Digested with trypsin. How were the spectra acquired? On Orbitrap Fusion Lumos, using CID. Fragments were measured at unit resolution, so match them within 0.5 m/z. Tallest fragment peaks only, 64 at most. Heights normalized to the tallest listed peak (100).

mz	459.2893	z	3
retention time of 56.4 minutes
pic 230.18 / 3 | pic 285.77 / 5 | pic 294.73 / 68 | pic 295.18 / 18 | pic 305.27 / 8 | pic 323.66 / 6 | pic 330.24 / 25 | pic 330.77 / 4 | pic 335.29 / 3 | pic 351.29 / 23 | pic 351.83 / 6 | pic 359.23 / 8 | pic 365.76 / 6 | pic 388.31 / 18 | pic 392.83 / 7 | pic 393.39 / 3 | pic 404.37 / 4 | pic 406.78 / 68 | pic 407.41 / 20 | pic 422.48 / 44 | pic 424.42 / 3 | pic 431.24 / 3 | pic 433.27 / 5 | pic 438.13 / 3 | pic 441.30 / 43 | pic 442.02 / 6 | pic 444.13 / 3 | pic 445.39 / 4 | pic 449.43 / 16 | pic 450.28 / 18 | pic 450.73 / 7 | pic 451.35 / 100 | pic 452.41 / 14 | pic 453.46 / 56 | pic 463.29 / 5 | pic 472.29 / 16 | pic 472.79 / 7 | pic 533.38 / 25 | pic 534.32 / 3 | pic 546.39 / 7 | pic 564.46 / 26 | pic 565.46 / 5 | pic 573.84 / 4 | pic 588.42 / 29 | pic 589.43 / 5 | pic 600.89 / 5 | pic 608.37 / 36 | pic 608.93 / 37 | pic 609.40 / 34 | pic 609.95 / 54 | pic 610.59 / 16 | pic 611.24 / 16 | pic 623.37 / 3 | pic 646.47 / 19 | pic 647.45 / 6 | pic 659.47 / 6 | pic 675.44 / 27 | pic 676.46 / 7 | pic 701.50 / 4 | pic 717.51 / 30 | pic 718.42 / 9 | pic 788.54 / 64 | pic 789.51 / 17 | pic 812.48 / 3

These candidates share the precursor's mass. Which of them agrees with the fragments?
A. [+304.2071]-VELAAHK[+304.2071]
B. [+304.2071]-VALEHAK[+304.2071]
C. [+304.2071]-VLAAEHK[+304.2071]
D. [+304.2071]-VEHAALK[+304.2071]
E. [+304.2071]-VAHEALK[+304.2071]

Answer: A

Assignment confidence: almost certain, 99%
Matched peaks: 451.35 = y1; 588.42 = y2; 294.73 = y2²⁺; 659.47 = y3; 330.24 = y3²⁺; 365.76 = y4²⁺; 422.48 = y5²⁺; 404.37 = b1; 533.38 = b2; 646.47 = b3; 717.51 = b4; 359.23 = b4²⁺; 788.54 = b5; 463.29 = b6²⁺; 453.46 = precursor-H2O³⁺; 452.41 = y1 isotope; 534.32 = b2 isotope; 589.43 = y2 isotope; 647.45 = b3 isotope; 718.42 = b4 isotope; 789.51 = b5 isotope